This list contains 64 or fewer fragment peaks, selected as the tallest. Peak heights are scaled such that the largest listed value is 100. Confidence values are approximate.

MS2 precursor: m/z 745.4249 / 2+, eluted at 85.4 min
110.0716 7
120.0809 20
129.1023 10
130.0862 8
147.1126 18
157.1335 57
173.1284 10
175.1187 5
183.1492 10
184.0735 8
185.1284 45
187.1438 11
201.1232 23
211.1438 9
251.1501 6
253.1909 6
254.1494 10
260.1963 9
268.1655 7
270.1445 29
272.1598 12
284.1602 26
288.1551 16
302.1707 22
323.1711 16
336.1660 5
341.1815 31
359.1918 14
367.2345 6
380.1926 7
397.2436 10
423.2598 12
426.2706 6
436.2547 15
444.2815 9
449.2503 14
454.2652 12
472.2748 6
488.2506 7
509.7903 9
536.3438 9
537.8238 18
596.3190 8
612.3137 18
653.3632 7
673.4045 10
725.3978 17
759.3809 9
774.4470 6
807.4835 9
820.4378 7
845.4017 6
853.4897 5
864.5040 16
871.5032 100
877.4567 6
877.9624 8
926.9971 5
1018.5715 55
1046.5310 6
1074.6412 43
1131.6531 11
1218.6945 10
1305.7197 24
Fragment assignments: 147.11 is y1 +K, 260.20 is y2 +L, 423.26 is y3 +Y, 536.34 is y4 +L, 673.40 is y5 +H, 774.45 is y6 +T, 871.50 is y7 +P, 436.25 is y7++, 1018.57 is y8 +F, 509.79 is y8++, 1131.65 is y9 +L, 1218.69 is y10 +S, 1305.72 is y11 +S, 653.36 is y11++, 185.13 is b2 +AL, 272.16 is b3 +S, 359.19 is b4 +S, 472.27 is b5 +L, 129.10 is y1-H2O, 130.09 is y1-NH3, 853.49 is y7-H2O, 254.15 is b3-H2O, 341.18 is b4-H2O, 454.27 is b5-H2O, 157.13 is a2, 444.28 is a5, 173.13 is internal LS-CO, 201.12 is internal LS, 251.15 is internal HL, 270.14 is internal LSS-H2O, 288.16 is internal LSS, 336.17 is internal PTH, 449.25 is internal PTHL, 612.31 is internal PTHLY, 725.40 is internal PTHLYL, 110.07 is imm. H, 120.08 is imm. F
Leading candidate: ALSSLFPTHLYLK
Conf.: 99%
Elemental formula: C72H112N16O18 | Theoretical neutral mass: 1488.8341 Da | Mass error: +0.8 ppm | Explained intensity: 70% | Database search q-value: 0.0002

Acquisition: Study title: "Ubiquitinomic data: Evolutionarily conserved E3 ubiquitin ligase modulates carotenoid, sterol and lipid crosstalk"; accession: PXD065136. Material from Phaffia rhodozyma was analysed. The sample: strain: CBS 6938; material: cells; time: 12 h culture; extract: K-ε-GG ubiquitin remnant peptide enrichment. Proteins were subjected to digestion with trypsin. MS2 spectra: HCD, acquired on Q Exactive HF-X.